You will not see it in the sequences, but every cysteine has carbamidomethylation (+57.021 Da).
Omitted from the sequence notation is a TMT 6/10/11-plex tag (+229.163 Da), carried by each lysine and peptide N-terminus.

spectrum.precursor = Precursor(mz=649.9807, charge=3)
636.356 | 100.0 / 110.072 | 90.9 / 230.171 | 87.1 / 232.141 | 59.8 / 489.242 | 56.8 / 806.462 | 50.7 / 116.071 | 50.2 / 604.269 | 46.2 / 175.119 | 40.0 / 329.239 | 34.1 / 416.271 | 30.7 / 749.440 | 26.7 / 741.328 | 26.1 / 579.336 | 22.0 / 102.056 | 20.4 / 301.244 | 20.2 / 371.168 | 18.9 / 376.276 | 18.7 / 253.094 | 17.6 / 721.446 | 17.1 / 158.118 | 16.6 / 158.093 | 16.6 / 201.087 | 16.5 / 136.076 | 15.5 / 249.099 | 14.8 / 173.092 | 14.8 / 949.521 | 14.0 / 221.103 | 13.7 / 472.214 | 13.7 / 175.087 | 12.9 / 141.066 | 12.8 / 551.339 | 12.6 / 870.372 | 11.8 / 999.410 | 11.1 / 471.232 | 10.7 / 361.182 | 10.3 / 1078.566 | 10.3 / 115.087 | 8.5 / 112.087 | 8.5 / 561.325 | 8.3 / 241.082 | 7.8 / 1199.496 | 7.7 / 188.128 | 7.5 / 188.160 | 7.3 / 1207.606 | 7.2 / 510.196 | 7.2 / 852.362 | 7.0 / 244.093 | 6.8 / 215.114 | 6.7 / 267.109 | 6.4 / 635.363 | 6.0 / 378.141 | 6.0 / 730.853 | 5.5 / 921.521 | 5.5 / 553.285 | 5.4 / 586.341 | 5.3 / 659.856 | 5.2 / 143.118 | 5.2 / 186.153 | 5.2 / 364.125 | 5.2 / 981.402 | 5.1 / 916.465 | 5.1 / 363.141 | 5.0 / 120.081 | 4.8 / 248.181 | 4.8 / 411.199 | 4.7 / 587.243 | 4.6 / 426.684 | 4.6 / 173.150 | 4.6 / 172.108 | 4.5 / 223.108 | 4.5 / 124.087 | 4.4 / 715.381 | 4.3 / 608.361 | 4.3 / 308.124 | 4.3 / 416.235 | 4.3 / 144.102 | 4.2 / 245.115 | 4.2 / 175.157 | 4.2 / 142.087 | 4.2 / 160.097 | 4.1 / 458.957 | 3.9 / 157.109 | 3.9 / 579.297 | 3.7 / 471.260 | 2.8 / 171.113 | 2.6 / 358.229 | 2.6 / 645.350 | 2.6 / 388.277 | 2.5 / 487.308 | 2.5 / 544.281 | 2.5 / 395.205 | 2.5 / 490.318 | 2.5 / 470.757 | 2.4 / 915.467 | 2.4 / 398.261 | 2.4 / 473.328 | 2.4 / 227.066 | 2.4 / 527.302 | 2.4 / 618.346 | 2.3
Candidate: VSYGIGE(me)EEHDQEGR - 90%
Bond coverage: 14 of 14; Taxon: Mus musculus; Measured neutral mass: 1946.920 Da; Residues the ladder does not order: none
Fragment annotation:
ion	m/z
imm E	102.056
imm H	110.072
imm R-NH3	112.087
imm Y	136.076
int GI-CO	143.118
y1-H2O	157.109
y1-NH3	158.093
int GI	171.113
int GE(me)-CO	173.092
y1	175.119
int GE(me)	201.087
y2-NH3	215.114
intact tag	230.171
y2	232.141
int DQ	244.093
int EH-H2O	249.099
int HD	253.094
int EH	267.109
a1	301.244
int SYG	308.124
b1	329.239
y3	361.182
y6²⁺	371.168
a2	388.277
b2-H2O	398.261
b2	416.271
y7-H2O²⁺	426.684
y4-H2O	471.232
y4-NH3	472.214
y4	489.242
int EHDQ	510.196
a3	551.339
b3-H2O	561.325
b3	579.336
y5-NH3	587.243
y5	604.269
a4	608.361
b4-H2O	618.346
b4	636.356
a5	721.446
y6	741.328
b5	749.440
b6	806.462
y7-H2O	852.362
y7	870.372
a7	921.521
b7	949.521
y8-H2O	981.402
y8	999.410
b8	1078.566
y10	1199.496
b9	1207.606

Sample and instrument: Sample source (organism): Mus musculus. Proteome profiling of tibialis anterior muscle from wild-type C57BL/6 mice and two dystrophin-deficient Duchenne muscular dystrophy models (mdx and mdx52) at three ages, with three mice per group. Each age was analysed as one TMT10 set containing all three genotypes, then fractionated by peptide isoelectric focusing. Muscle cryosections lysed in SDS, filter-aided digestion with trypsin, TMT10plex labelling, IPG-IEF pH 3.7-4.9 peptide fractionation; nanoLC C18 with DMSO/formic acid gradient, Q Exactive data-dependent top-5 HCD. Sample details: strain: C57BL/6 background; material: tibialis anterior muscle; health: mixed: healthy and Duchenne muscular dystrophy models; multiplexed genotypes: wild type, mdx, mdx52 (3 mice each); fraction: IEF fraction 42. The peptides come from proteins digested with trypsin. Setup: Q Exactive, HCD.